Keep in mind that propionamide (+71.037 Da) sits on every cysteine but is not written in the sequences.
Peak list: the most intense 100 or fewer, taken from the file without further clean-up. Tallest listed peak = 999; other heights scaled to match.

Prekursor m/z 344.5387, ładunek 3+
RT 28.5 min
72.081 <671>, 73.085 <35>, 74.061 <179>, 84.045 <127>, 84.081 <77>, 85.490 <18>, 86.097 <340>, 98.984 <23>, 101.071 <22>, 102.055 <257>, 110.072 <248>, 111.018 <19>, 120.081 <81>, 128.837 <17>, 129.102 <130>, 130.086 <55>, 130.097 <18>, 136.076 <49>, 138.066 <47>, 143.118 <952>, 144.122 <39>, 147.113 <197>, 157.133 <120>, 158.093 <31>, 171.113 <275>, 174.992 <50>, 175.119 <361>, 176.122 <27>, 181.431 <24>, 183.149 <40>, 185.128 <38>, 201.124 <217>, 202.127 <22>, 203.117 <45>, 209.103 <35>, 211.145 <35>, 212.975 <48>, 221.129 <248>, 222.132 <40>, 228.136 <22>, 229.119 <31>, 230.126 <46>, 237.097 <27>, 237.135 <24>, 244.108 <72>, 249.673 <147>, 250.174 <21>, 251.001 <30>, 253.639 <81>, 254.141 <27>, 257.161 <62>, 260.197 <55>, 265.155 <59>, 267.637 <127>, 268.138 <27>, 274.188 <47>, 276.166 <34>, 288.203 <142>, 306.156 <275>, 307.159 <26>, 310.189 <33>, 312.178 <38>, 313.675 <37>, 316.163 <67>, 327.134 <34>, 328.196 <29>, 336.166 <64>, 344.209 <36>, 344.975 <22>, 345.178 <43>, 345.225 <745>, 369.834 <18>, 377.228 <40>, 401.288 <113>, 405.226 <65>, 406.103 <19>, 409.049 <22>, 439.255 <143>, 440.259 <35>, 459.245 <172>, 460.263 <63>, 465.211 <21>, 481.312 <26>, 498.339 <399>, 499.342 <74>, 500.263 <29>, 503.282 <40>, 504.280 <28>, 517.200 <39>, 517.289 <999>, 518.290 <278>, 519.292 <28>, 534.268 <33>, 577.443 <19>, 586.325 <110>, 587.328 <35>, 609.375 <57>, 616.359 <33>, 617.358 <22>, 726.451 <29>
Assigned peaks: y1 = 175.119, y2 = 288.203, y3 = 401.288, y4 = 498.339, y4 2+ = 249.673, y6 = 726.451, b3 = 306.156, b4 = 405.226, b4 2+ = 203.117, b5 = 534.268, b5 2+ = 267.637, b6 2+ = 316.163, y1-NH3 = 158.093, y4-NH3 = 481.312, y5-H2O = 609.375, a4 = 377.228, VEPL internal = 439.255, imm V = 72.081, imm E-H2O = 84.045, imm L/I = 86.097, imm E = 102.055, imm H = 110.072, imm V iso1 = 73.085, y1 iso1 = 176.122, y4 2+ iso1 = 250.174, b5 2+ iso1 = 268.138, b3 iso1 = 307.159, VEPL internal iso1 = 440.259, y4 iso1 = 499.342
Sequence: PAHVEPLLR - 0.99
Mods: none
Calculated mass: 1030.5924 Da
Precursor mass error: +1.8 ppm
Bonds covered: 6 of 8
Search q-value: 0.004
Residues the ladder does not order: P1-H3

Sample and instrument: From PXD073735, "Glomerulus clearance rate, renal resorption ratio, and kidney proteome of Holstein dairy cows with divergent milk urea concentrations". Sampled organism(s): Bos taurus. Conditions of this sample: strain: German Holstein; material: kidney cortex and medulla; medium: total mixed ration, 15% crude protein. Digested with trypsin. The experiment used Q Exactive HF as its mass spectrometer.